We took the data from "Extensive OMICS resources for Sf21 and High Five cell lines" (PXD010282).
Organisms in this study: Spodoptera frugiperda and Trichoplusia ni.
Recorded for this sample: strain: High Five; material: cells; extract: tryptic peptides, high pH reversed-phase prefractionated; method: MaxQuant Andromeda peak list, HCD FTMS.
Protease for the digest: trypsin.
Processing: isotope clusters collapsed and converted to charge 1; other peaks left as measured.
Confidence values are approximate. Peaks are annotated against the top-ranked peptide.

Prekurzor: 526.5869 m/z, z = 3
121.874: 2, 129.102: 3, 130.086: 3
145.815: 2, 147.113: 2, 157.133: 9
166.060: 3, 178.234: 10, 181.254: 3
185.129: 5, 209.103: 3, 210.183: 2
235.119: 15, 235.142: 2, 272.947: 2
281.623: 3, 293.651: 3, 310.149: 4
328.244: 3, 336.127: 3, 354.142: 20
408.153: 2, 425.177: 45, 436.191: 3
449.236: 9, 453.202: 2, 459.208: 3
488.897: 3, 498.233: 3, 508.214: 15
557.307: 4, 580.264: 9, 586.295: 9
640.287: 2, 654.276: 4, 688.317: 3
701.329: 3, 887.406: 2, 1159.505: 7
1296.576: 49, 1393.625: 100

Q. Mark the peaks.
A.
mz,ion
147.113,y(1)
449.236,y(5)
586.295,y(6)
293.651,y(6)^2
701.329,y(7)
887.406,y(8)
1159.505,y(11)
580.264,y(11)^2
1296.576,y(12)
1393.625,y(13)
488.897,y(14)^3
185.129,b(2)
129.102,y(1)-18
130.086,y(1)-17
688.317,y(13)-18^2
157.133,a(2)
235.119,internal PH
436.191,internal PHNS

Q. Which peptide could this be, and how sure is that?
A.
#1 LAPHNSAWN(deam)HGSGTK - 98%